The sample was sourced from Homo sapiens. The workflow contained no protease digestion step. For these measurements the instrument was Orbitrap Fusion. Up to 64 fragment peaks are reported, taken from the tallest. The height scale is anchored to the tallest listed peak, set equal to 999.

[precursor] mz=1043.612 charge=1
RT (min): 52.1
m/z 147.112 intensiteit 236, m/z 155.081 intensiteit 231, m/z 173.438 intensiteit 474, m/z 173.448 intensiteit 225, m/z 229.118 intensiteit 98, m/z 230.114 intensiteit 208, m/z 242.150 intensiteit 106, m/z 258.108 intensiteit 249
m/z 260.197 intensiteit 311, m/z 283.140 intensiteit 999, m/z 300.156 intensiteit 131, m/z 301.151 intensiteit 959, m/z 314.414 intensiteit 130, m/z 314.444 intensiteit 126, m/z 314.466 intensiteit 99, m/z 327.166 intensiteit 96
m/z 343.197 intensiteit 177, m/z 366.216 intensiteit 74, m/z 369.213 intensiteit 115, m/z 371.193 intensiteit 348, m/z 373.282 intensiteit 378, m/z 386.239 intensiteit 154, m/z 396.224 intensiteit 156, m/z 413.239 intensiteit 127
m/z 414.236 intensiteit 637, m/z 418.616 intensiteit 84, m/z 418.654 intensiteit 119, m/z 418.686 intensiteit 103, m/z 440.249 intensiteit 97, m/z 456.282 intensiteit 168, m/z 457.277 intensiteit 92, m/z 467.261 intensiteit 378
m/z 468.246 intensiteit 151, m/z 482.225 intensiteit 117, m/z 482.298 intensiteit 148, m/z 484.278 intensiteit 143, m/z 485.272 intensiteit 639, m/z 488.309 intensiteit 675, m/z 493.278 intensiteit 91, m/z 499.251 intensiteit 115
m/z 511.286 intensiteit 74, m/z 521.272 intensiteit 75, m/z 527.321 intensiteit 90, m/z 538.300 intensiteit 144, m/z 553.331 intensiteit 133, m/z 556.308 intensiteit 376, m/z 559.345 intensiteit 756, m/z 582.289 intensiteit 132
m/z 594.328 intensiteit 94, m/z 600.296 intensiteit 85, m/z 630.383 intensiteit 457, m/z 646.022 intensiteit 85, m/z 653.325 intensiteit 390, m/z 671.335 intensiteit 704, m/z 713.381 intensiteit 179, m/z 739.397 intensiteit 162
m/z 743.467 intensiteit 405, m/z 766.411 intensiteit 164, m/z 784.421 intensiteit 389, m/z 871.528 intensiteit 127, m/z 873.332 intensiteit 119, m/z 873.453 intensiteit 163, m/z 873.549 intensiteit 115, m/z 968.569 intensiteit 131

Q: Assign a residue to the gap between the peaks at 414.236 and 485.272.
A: A residue mass of 71.037, that of alanine (A), matches the observed gap of 71.036.

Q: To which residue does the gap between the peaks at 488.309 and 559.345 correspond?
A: The step is 71.036; alanine (A) has residue mass 71.037 and matches it.

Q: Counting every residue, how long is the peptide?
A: Peptide length = 10 residues.

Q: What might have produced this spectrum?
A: {"ATQLAADLLK": "very strong"}

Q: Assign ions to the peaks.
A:
301.151 b3
559.345 y5
671.335 b7
488.309 y4
485.272 b5
414.236 b4
630.383 y6
743.467 y7
653.325 b7-H2O
784.421 b8
373.282 y3
467.261 b5-H2O
556.308 b6
371.193 internal-LAAD
260.197 y2
258.108 internal-AAD
147.112 y1
230.114 internal-TQ
343.197 internal-TQL
766.411 b8-H2O
386.239 a4
468.246 b5-NH3
538.300 b6-H2O
300.156 internal-ADL
871.528 y8
413.239 internal-ADLL
242.150 internal-QL
229.118 internal-DL
457.277 a5

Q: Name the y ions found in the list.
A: y1, y2, y3, y4, y5, y6, y7 and y8.